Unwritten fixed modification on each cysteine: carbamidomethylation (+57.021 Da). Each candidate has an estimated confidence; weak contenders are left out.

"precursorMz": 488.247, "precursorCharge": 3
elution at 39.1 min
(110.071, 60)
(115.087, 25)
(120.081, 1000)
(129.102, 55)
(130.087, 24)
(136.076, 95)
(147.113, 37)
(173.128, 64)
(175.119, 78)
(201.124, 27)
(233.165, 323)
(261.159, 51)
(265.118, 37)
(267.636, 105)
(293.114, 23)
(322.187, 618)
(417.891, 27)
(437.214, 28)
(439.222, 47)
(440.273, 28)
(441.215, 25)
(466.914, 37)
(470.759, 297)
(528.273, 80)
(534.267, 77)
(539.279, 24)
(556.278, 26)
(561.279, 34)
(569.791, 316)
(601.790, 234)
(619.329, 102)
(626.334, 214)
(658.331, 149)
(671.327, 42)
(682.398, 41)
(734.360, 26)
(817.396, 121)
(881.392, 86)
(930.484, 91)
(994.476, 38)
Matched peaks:
- imm. F, 120.08
- y2, 322.19
- a2, 233.17
- y9-CH4SO++, 569.79
- y7++, 470.76
- y9++, 601.79
- y10-CH4SO++, 626.33
- y10++, 658.33
- y4++, 267.64
- y8++, 528.27
- y1, 175.12
- y4, 534.27
- imm. H, 110.07
- b2, 261.16
- y10+++, 439.22
- y5, 671.33
- precursor-CH4SO+++, 466.91
- y3, 437.21
Top hit: FLM[+15.9949]DLRHPDFR, 0.99
PTMs: oxidation on M3
Calculated mass: 1461.7187 Da
Bonds covered: 9 of 10
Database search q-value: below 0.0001
Organism: Homo sapiens

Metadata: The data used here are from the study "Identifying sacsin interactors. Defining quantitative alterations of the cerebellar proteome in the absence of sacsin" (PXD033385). Species listed for the study: Homo sapiens and Mus musculus. Experimental condition: strain: C57BL/6; material: cerebellum; genotype: Sacs knockout; extract: whole tissue lysate (8 M urea); method: Orbitrap Exploris 480. Digestion: trypsin. Spectra were acquired by HCD fragmentation.